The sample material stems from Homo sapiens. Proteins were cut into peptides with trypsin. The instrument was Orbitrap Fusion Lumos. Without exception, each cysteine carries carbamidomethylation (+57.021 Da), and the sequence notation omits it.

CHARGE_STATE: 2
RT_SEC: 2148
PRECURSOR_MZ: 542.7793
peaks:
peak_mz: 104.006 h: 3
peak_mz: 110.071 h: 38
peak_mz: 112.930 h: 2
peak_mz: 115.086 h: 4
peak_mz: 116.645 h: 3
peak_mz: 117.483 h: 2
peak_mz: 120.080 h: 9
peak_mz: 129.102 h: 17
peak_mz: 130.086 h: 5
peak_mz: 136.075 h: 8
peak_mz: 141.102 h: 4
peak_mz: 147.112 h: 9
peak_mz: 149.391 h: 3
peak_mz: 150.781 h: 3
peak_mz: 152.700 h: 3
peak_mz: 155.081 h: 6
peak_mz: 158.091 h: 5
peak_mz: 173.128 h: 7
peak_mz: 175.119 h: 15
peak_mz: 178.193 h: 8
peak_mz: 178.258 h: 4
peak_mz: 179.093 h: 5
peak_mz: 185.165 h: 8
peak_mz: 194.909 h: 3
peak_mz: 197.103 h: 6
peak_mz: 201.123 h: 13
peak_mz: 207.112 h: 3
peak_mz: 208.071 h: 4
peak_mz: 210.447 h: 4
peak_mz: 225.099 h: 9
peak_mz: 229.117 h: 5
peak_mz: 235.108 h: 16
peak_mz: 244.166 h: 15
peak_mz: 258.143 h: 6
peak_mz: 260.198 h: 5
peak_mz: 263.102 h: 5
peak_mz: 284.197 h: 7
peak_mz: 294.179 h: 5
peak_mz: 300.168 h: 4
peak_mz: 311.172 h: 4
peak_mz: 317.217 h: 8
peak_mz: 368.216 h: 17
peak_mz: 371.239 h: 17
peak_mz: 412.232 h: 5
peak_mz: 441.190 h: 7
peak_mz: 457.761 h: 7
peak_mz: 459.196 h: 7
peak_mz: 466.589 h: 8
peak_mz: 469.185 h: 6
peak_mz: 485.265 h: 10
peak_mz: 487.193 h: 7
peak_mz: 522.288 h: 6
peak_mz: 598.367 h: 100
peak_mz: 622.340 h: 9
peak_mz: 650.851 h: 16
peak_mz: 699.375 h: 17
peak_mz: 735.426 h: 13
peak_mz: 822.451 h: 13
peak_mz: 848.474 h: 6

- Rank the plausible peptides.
  DFSHPNVIR [high, 99%]

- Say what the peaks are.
  - imm H, 110.071
- imm F, 120.080
- y1-NH3, 158.091
- y1, 175.119
- internal-SH-CO, 197.103
- internal-SH, 225.099
- a2, 235.108
- b2, 263.102
- internal-PNV, 311.172
- y6²⁺, 368.216
- a4, 459.196
- b4-H2O, 469.185
- y8²⁺, 485.265
- b4, 487.193
- y5, 598.367
- y6, 735.426
- y7, 822.451

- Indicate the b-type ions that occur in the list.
  b2 and b4.

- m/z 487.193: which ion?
  Ion b4 is the peak at m/z 487.193: the first 4 residues (DFSH), charge 1+.

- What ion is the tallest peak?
  m/z 598.367, ion y5, the last 5 residues (PNVIR), charge 1+.